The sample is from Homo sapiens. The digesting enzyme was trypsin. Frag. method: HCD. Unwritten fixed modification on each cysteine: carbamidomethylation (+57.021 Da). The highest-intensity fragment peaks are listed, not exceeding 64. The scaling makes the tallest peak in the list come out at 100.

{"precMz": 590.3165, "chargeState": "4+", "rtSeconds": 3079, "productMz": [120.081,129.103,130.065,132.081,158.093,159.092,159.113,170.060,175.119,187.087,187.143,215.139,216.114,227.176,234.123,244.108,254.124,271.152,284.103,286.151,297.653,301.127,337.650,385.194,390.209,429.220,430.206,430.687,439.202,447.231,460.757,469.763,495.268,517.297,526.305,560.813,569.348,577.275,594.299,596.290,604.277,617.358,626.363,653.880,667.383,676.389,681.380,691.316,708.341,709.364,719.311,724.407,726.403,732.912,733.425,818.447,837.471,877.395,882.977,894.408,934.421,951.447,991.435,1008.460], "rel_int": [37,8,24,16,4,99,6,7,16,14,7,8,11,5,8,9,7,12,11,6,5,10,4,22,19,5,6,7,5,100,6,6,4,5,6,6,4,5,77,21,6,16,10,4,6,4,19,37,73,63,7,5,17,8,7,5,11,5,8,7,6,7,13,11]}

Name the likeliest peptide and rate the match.
NRNPNLKTLLSVGGWNFGSQR, 0.99

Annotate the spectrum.
mz,ion
120.081,immonium F
158.093,y1-NH3
159.092,immonium W
175.119,y1
187.143,internal TL-CO
215.139,internal TL
216.114,internal GW-CO
227.176,internal LL
244.108,internal GW
254.124,b2-NH3
271.152,b2
286.151,y2-NH3
297.653,y5(2+)
301.127,internal WN
385.194,b3
390.209,y3
429.220,y4-H2O
430.206,y4-NH3
439.202,y7-NH3(2+)
447.231,y4
460.757,b8-H2O(2+)
469.763,b8(2+)
517.297,b9-H2O(2+)
526.305,b9(2+)
577.275,y5-NH3
594.299,y5
596.290,b5
617.358,b11-H2O(2+)
626.363,b11(2+)
667.383,b12-NH3(2+)
681.380,a6
691.316,y6-NH3
708.341,y6
709.364,b6
724.407,b14-NH3(2+)
732.912,b14(2+)
837.471,b7
877.395,y7-NH3
882.977,b16(2+)
934.421,y8-NH3
951.447,y8
991.435,y9-NH3
1008.460,y9

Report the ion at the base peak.
m/z 447.231: y4, the last 4 residues (GSQR), charge 1+.

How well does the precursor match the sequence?
A theoretical m/z of 590.3161 puts the error at +0.7 ppm.

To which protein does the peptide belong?
Chitinase-3-like protein 1 (CHI3L1, P36222), residues 85 to 105.

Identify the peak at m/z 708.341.
At m/z 708.341 the ion is y6, which denotes the last 6 residues (NFGSQR), charge 1+.